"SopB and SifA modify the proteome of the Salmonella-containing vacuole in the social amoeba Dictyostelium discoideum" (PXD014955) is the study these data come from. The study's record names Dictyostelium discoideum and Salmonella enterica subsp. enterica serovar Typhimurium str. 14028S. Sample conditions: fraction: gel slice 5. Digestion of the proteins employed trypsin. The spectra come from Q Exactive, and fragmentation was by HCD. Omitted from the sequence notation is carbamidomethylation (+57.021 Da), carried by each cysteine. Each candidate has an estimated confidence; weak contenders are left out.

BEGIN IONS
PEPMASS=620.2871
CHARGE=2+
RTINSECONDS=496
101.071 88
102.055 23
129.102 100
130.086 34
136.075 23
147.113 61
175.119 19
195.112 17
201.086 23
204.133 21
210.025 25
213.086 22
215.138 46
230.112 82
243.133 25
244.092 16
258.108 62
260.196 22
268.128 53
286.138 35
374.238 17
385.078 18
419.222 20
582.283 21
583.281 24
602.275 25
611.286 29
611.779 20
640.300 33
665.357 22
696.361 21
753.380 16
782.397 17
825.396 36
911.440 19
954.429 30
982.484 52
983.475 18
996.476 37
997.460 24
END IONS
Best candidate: (fo)-KEECYQNLK
Confidence: toss-up
Close rivals: K(fo)EECYQNLK - long shot
Protein match: Coronin-A (corA, P27133); Observed mass: 1238.560 Da
Peak labels (top candidate): 129.102 (a1), 101.071 (imm(Q)), 147.113 (y1), 268.128 (b2-H2O), 825.396 (y6), 286.138 (b2), 130.086 (y1-NH3), 954.429 (y7), 611.286 (prec-H2O^2), 102.055 (imm(E)), 136.075 (imm(Y)), 665.357 (y5), 260.196 (y2), 374.238 (y3)